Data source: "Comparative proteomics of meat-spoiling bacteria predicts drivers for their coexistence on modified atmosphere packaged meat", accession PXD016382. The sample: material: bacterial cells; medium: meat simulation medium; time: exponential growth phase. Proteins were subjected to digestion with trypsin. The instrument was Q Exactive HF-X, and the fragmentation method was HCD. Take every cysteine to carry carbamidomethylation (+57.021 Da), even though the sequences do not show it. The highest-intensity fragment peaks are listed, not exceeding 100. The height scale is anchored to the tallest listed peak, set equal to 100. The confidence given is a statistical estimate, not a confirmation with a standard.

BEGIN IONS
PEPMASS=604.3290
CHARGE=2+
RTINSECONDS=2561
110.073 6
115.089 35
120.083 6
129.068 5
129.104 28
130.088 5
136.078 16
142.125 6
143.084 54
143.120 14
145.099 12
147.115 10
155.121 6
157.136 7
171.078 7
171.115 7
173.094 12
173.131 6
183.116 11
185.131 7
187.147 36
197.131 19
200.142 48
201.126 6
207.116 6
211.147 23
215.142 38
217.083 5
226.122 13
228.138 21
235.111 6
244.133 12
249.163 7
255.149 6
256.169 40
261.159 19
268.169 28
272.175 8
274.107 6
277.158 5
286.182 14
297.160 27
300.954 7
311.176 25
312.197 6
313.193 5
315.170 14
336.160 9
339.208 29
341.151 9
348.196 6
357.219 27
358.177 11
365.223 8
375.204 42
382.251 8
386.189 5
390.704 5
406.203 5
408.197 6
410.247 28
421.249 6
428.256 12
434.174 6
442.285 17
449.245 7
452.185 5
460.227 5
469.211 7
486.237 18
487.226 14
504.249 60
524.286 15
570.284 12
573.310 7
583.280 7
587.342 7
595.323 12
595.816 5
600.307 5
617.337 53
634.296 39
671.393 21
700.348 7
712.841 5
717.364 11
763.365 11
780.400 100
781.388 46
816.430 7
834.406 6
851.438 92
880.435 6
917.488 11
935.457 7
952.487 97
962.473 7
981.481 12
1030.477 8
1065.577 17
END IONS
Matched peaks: 147.115 is y1 | 261.159 is y2 | 375.204 is y3 | 504.249 is y4 | 617.337 is y5 | 780.400 is y6 | 390.704 is y6(2+) | 851.438 is y7 | 952.487 is y8 | 1065.577 is y9 | 143.084 is b2 | 256.169 is b3 | 357.219 is b4 | 428.256 is b5 | 129.104 is y1-H2O | 130.088 is y1-NH3 | 244.133 is y2-NH3 | 358.177 is y3-NH3 | 486.237 is y4-H2O | 487.226 is y4-NH3 | 600.307 is y5-NH3 | 834.406 is y7-NH3 | 935.457 is y8-NH3 | 524.286 is y9-H2O(2+) | 339.208 is b4-H2O | 410.247 is b5-H2O | 573.310 is b6-H2O | 115.089 is a2 | 595.323 is precursor-H2O(2+) | 595.816 is precursor-NH3(2+) | 145.099 is int TA-CO | 157.136 is int AL-CO | 173.094 is int TA | 185.131 is int AL | 187.147 is int LT-CO | 197.131 is int LT-H2O | 207.116 is int AY-CO | 215.142 is int LT | 235.111 is int AY | 249.163 is int YI-CO | 268.169 is int ALT-H2O | 277.158 is int YI | 286.182 is int ALT | 336.160 is int TAY | 348.196 is int AYI | 406.203 is int YIE | 449.245 is int LTAY | 136.078 is Y immonium
Best candidate: AALTAYIENNK
Match probability: 99%
Modified residues: none; Mass error: +15.7 ppm; Matched intensity: 65%; Bonds covered: 9 of 10; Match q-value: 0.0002; Source protein: Lipid II isoglutaminyl synthase (glutamine-hydrolyzing) subunit GatD (gatD, A0A2X0RZ09); Organism: Brochothrix thermosphacta; Neutral mass: 1206.643 Da; Order not shown by the fragments: none
Probable co-eluting peptide: TFHTGGVAGSDITQGLPR, 3+, precursor 605.32. Ions: 272.175 is y2 | 386.189 is b3 | 442.285 is y4 | 671.393 is y6 | 700.348 is b7 | 1030.477 is b11